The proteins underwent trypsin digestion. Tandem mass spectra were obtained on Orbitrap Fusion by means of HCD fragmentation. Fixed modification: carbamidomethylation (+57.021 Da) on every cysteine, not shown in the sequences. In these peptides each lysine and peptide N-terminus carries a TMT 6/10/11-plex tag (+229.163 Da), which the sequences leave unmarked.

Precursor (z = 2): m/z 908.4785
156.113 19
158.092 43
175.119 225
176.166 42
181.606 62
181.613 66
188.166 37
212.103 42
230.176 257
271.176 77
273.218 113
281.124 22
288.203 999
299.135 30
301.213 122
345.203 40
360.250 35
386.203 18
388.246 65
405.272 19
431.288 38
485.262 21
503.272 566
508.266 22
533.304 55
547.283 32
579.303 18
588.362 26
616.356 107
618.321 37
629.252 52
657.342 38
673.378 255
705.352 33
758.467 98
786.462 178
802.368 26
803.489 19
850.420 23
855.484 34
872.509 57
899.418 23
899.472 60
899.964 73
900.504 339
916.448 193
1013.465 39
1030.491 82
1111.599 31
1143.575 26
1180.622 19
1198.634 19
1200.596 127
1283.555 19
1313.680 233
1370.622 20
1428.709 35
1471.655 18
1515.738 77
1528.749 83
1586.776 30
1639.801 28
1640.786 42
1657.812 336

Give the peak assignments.
175.119 y1; 288.203 y2; 547.283 y5; 618.321 y6; 705.352 y7; 916.448 y9; 1030.491 y10; 1143.575 y11; 1200.596 y12; 1313.680 y13; 657.342 y13 2+; 1428.709 y14; 1515.738 y15; 388.246 b2; 503.272 b3; 616.356 b4; 673.378 b5; 786.462 b6; 900.504 b7; 1111.599 b9; 1198.634 b10; 1528.749 b14; 158.092 y1-NH3; 271.176 y2-NH3; 386.203 y3-NH3; 802.368 y8-NH3; 899.418 y9-NH3; 1013.465 y10-NH3; 485.262 b3-H2O; 1180.622 b10-H2O; 360.250 a2; 872.509 a7; 899.472 precursor-H2O 2+; 899.964 precursor-NH3 2+; 212.103 int(NP); 281.124 int(PNS-H2O); 299.135 int(PNS)

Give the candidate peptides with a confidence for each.
* ASDLGLNPNSAGSDIR - secure, 99%

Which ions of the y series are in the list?
y1, y2, y5, y6, y7, y9, y10, y11, y12, y13, y14 and y15.

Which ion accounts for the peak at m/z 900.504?
The m/z 900.504 peak is b7, meaning the first 7 residues (ASDLGLN), charge 1+.